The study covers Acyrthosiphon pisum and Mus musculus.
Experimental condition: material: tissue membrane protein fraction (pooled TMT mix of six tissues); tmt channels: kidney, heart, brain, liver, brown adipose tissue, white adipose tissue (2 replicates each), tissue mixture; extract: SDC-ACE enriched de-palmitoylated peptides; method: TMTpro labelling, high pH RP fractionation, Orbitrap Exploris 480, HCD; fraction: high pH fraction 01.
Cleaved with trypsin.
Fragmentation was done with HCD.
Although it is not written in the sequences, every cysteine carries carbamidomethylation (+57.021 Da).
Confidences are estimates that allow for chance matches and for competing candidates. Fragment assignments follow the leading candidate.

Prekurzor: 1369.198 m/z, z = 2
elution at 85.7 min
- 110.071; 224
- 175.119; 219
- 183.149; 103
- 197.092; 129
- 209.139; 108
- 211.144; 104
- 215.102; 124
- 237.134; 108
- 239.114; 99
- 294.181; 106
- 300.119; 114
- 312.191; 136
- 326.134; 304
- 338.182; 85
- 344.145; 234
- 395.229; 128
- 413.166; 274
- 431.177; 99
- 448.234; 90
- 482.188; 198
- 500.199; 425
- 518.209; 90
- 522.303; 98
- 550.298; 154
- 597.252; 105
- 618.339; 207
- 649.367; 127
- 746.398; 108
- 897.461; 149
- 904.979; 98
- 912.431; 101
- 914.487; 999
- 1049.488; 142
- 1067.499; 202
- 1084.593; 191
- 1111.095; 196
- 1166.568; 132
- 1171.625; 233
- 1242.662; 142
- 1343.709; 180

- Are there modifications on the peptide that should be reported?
  Yes, it carries acetylation on the N-terminus.

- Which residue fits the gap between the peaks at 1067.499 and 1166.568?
  Taking the difference yields 99.069, in agreement with valine (V), residue mass 99.068.

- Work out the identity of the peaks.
  175.119: y1 +R | 448.234: y3 +CL | 618.339: y5 +GL | 746.398: y6 +Q | 914.487: y8 +PA | 1084.593: y10 +GL | 1171.625: y11 +S | 1242.662: y12 +A | 1343.709: y13 +T | 215.102: b2 +[Acetyl]-AT | 344.145: b3 +E | 431.177: b4 +S | 518.209: b5 +S | 1067.499: b10 | 1166.568: b11 +V | 897.461: y8-17 | 197.092: b2-18 | 326.134: b3-18 | 413.166: b4-18 | 500.199: b5-18 | 597.252: b6-18 | 912.431: b9-18 | 1049.488: b10-18 | 183.149: int PL-28 | 209.139: int HV-28 | 211.144: int PL | 237.134: int HV | 239.114: int TH | 294.181: int PLT-18 | 312.191: int PLT | 338.182: int THV | 550.298: int PLTTH | 649.367: int PLTTHV | 110.071: H immonium

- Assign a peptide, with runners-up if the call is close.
  [Acetyl]-ATESSPLTTHVLDTASGLPAQGLCLR
Certainty: 0.99

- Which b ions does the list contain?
  b2, b3, b4, b5, b10 and b11.

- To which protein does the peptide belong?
  5-hydroxyisourate hydrolase (Urah, Q9CRB3, Mus musculus), residues 2 to 27.